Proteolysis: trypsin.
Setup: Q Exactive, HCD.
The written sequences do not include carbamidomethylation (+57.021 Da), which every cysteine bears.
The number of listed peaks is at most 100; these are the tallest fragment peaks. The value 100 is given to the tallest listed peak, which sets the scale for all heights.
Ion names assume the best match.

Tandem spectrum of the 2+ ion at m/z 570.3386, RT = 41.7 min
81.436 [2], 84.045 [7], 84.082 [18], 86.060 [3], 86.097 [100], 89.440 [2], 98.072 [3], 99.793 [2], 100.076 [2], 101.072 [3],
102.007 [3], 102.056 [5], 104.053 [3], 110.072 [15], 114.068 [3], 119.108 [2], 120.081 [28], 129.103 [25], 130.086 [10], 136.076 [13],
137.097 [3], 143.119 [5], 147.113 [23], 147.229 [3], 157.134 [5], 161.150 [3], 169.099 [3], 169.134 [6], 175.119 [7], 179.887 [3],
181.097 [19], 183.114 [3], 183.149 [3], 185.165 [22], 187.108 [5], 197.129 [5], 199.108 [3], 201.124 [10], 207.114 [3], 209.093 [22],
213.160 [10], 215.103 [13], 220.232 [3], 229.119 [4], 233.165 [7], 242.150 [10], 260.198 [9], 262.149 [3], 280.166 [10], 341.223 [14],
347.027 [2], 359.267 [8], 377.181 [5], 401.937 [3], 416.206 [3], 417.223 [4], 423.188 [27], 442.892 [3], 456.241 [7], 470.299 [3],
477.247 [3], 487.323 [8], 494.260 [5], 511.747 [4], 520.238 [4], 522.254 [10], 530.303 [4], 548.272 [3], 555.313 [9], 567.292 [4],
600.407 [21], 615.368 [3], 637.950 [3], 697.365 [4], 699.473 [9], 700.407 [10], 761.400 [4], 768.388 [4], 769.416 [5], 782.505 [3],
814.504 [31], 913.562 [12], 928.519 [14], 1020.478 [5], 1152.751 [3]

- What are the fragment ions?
  147.113 is y1 +K | 260.198 is y2 +I | 359.267 is y3 +V | 487.323 is y4 +Q | 600.407 is y5 +L | 699.473 is y6 +V | 814.504 is y7 +D | 913.562 is y8 +V | 129.103 is y1-H2O | 130.086 is y1-NH3 | 470.299 is y4-NH3 | 209.093 is b2-H2O | 423.188 is b4-H2O | 522.254 is b5-H2O | 102.056 is a1 | 199.108 is a2 | 169.134 is PV-CO internal | 185.165 is VL-CO internal | 187.108 is VD-CO internal | 197.129 is PV internal | 213.160 is VL internal | 215.103 is VD internal | 242.150 is LQ internal | 84.045 is immonium E-H2O | 84.082 is immonium K-NH3 | 86.097 is immonium L/I | 101.072 is immonium Q

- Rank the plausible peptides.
  #1 EPVDVLQVIK | secure, 99%

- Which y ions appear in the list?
  y1, y2, y3, y4, y5, y6, y7 and y8.